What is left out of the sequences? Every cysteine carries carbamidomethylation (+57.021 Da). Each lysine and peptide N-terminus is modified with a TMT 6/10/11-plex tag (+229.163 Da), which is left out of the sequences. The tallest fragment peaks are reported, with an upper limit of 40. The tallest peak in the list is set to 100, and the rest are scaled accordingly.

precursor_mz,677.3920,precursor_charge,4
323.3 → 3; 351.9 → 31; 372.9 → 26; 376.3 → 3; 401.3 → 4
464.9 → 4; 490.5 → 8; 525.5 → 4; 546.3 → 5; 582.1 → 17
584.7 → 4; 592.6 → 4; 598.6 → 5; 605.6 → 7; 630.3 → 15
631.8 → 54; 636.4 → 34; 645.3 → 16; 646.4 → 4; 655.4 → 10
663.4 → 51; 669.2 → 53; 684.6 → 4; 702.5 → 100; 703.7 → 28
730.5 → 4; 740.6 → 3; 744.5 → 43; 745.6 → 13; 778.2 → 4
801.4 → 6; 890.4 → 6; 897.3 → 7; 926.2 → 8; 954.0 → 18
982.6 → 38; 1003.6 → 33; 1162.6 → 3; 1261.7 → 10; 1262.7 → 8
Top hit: TSVQVPSPANGVIEALLVPDGGK, highly likely, 90%
Chemical formula: C115[13C]8H206N28[15N]2O37; Calculated monoisotopic mass: 2705.5369 Da; Mass error: +0.7 ppm; Share of listed intensity explained: 44%; Backbone bonds with an ion: 7 of 22; Measured neutral mass: 2705.539 Da; Residues whose order the peaks leave open: T1-Q4, P6-S7, P8-L17, P19-D20
Marked peaks: 351.9 [y5++], 372.9 [b5++], 376.3 [y1], 490.5 [y3], 645.3 [b4], 646.4 [b4 13C], 702.5 [y5], 744.5 [b5], 745.6 [b5 13C], 801.4 [y6], 890.4 [y16++], 954.0 [b17++], 1003.6 [b18++]

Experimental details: The sample was taken from Homo sapiens. Sample details: material: cell line lysate. Digestion of the proteins employed trypsin. The instrument was Orbitrap Fusion, and the fragmentation method was CID. Fragment m/z values are accurate only to about 0.5.